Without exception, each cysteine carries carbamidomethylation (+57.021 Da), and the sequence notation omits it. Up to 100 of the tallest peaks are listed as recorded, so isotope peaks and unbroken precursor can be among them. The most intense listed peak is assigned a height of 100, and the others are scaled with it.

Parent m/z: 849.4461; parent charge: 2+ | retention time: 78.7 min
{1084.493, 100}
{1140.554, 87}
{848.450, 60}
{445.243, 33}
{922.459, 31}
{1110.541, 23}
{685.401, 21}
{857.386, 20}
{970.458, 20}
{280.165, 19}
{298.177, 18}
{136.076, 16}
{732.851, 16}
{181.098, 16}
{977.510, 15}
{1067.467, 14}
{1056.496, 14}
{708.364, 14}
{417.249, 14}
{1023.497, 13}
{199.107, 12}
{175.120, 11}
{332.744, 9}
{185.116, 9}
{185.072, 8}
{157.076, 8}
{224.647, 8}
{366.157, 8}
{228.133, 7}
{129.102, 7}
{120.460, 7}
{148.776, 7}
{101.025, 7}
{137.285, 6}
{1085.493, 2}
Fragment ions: y1 +R 175.120 | y6 685.401 | y8 +EY 977.510 | y9 +Y 1140.554 | b2 +PT 199.107 | b3 +V 298.177 | b4 +F 445.243 | b9 1110.541 | b2-H2O 181.098 | b3-H2O 280.165 | a4 417.249 | internal LN 228.133 | Imm-Y 136.076
Assignment: PTVFIYEYPSLNVR
Est. probability: 0.99
Formula: C81H120N18O22
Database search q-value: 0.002
Observed mass: 1696.878 Da
Order taken from the database: P1-T2, E7-Y8, S10-V13

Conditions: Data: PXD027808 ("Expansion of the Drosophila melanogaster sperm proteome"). The sample was prepared from Drosophila melanogaster. Sperm in LDS buffer with reducing agent, 1D SDS-PAGE, in-gel trypsin digestion; nano C18 EASY-spray column, 120 min acetonitrile gradient; Q Exactive, data-dependent Top 20 MS/MS. Conditions of this sample: strain: w1118; material: sperm from seminal vesicles; time: 7 days old; medium: cornmeal medium. The proteins underwent trypsin digestion. Acquired on Q Exactive.